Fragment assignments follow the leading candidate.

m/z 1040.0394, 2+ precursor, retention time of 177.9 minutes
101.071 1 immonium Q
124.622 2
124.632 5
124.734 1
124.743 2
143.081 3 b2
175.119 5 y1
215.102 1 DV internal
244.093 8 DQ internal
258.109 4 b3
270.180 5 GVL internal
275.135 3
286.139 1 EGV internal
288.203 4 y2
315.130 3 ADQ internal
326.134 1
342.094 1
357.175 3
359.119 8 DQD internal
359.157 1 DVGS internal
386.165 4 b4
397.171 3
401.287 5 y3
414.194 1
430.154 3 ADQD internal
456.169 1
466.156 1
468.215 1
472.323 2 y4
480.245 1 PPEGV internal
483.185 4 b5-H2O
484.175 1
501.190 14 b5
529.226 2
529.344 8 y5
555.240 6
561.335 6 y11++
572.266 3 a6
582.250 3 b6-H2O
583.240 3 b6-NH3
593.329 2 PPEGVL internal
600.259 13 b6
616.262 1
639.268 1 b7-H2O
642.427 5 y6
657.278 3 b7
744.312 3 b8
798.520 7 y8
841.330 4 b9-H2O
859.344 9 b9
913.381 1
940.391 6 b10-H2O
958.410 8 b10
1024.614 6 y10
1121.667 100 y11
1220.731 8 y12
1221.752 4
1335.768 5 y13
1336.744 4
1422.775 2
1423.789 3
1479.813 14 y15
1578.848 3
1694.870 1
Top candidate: AADQDVGSDVPPEGVLGALLR - very strong, 99%
Chemical formula: C89H147N25O32; Precursor mass error: -0.1 ppm; Matched intensity: 84%; Bond coverage: 17 of 20; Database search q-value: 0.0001

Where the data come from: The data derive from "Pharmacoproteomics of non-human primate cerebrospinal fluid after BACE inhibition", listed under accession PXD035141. The sample material stems from Macaca mulatta. Digested with trypsin. Instrument: Q Exactive; fragmentation: HCD.